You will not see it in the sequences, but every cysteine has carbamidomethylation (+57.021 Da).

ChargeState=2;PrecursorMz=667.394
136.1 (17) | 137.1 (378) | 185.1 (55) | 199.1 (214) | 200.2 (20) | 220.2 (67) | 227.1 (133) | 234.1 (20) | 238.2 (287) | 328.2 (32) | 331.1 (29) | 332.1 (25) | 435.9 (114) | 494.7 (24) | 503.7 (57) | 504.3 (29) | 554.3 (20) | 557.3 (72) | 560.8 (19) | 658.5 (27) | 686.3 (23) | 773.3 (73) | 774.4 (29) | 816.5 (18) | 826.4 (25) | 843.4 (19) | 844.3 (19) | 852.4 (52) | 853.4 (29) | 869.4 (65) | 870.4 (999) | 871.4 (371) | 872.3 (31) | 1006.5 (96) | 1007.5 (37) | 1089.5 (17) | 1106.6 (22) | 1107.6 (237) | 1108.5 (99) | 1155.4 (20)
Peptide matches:
  LITK(+8.01)PSEGTTLR(+10.01) [0.99]
Mods: a heavy SILAC label on K4 and a heavy SILAC label on R12
Molecular formula: C45[13C]12H102N10[15N]6O19
Calculated monoisotopic mass: 1332.7732 Da
Share of listed intensity explained: 70%
Bond coverage: 7 of 11
From protein: Double-strand break repair protein MRE11 (MRE11, P49959)
Taxon: Homo sapiens
Ions assigned: y1 185.1; a2 199.1; b2 227.1; b3 328.2; y8^2+ 435.9; y9-18^2+ 494.7; y9^2+ 503.7; y5 557.3; precursor-18^2+ 658.5; y6 686.3; y7 773.3; y7 M+1 774.4; b8-18 816.5; y8-18 852.4; y8 870.4; y8 M+1 871.4; y9 1006.5; y9 M+1 1007.5; y10 1107.6; y10 M+1 1108.5

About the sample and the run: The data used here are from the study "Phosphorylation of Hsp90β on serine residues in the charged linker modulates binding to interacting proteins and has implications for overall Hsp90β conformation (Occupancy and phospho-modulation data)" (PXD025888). Sample from Homo sapiens. Spectra were acquired on Orbitrap Fusion. Fragment m/z values are accurate only to about 0.5.